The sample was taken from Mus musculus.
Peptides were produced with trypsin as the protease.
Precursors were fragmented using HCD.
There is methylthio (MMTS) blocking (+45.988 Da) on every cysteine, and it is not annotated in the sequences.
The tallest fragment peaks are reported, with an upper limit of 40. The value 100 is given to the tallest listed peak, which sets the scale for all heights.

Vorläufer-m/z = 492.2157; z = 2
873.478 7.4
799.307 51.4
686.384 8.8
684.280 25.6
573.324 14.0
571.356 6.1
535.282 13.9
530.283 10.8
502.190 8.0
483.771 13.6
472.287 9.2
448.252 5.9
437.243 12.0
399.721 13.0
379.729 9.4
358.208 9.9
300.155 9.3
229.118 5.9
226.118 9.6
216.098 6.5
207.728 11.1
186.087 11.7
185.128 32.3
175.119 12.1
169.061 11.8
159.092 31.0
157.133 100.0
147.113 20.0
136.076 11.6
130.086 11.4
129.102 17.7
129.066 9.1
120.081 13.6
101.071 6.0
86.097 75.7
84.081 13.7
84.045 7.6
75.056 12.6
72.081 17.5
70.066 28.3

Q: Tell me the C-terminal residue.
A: Arginine (R).

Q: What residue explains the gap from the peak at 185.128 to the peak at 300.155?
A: Between the peaks lies a gap of 115.027, matching aspartate (D), for which the residue mass is 115.027.

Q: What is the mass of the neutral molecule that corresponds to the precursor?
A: The calculation (m/z − 1.00728) × 2 returns 982.417 Da.

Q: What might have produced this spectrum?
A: ALDCSSSVR
Probability: 0.99

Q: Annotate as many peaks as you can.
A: {"72.081": "V immonium", "86.097": "L/I immonium", "157.133": "a2", "175.119": "y1", "185.128": "b2", "229.118": "internal LD", "300.155": "b3", "448.252": "y4", "535.282": "y5", "684.280": "y6", "799.307": "y7"}

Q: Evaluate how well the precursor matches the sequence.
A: m/z (calc) = 492.2179; error = -4.4 ppm.

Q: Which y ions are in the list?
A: y1, y4, y5, y6 and y7.

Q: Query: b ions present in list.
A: b2 and b3.

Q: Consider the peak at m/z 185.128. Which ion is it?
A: That peak, m/z 185.128, is b2: the first 2 residues (AL), charge 1+.